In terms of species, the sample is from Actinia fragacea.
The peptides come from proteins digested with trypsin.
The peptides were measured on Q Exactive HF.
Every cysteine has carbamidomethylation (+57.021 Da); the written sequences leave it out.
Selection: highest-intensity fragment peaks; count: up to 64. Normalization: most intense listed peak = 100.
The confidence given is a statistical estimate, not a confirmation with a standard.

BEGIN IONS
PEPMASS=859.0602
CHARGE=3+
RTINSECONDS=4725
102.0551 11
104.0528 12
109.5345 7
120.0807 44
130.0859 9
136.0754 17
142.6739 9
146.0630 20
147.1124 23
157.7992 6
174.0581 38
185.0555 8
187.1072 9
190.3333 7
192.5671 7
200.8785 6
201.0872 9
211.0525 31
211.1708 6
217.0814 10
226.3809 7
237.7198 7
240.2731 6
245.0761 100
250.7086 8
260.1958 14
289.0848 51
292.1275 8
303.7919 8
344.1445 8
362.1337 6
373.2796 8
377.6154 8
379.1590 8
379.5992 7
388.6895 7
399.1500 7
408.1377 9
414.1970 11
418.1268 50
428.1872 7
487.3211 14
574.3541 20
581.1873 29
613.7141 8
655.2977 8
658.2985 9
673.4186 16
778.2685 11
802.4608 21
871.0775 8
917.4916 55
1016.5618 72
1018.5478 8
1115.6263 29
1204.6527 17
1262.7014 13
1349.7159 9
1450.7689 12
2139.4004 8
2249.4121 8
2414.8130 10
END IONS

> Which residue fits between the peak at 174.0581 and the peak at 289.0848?
The gap amounts to 115.0267; the matching residue is aspartate (D) at residue mass 115.0269.

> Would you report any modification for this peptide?
Yes, it has acetylation on the N-terminus.

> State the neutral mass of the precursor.
It comes to 2574.159 Da, via (m/z − 1.00728) × 3.

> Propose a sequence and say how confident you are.
(+42.01)-MDEYQSAEETSFVVDEVSNIIK (confidence 0.99)

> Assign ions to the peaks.
245.0761 (internal-DE); 1016.5618 (y9); 917.4916 (y8); 289.0848 (b2); 418.1268 (b3); 120.0807 (F immonium); 174.0581 (b1); 1115.6263 (y10); 581.1873 (b4); 147.1124 (y1); 802.4608 (y7); 146.0630 (a1); 574.3541 (y5); 136.0754 (Y immonium); 673.4186 (y6); 487.3211 (y4); 260.1958 (y2); 1262.7014 (y11); 104.0528 (M immonium); 1450.7689 (y13); 102.0551 (E immonium); 778.2685 (b6-H2O); 217.0814 (internal-DE-CO); 408.1377 (internal-DEY); 187.1072 (internal-VS); 130.0859 (y1-NH3); 201.0872 (internal-AE); 1349.7159 (y12); 344.1445 (internal-VDE); 379.1590 (internal-YQS); 292.1275 (internal-YQ); 373.2796 (y3)

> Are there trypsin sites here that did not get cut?
No missed sites.

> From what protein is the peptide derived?
Dynein light chain Tctex-type 1 (LOC116292214, A0A6P8HRM8, Actinia tenebrosa), residues 1 to 22.